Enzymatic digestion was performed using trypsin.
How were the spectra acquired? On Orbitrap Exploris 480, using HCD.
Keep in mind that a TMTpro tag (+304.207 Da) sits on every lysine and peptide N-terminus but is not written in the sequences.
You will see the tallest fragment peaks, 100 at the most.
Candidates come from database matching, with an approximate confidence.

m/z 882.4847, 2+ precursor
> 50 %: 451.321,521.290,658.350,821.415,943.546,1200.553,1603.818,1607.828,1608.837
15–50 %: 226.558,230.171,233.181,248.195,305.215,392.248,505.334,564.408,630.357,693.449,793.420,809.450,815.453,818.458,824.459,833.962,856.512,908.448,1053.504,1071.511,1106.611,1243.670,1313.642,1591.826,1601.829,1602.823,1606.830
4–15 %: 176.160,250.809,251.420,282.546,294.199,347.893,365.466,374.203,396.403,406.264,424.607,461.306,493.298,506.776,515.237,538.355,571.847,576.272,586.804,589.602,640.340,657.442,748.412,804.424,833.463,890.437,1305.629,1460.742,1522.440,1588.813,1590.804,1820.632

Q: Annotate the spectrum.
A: 305.215 tag ion | 392.248 b1 | 451.321 y1 | 493.298 a2 | 521.290 b2 | 564.408 y2 | 630.357 a3 | 640.340 b3-H2O | 658.350 b3 | 693.449 y3 | 793.420 a4 | 821.415 b4 | 856.512 y4 | 890.437 b5-H2O | 908.448 b5 | 943.546 y5 | 1053.504 b6-H2O | 1071.511 b6 | 1106.611 y6 | 1200.553 b7 | 1243.670 y7 | 1313.642 b8

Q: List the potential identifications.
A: SEHYSYELK (near certain)

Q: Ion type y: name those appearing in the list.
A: y1, y2, y3, y4, y5, y6 and y7.

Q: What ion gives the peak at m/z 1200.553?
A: At m/z 1200.553 the ion is b7, which denotes the first 7 residues (SEHYSYE), charge 1+.

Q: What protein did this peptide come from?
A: Beta-hexosaminidase subunit beta (Hexb, P20060), residues 405 to 413.

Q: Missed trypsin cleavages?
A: Zero.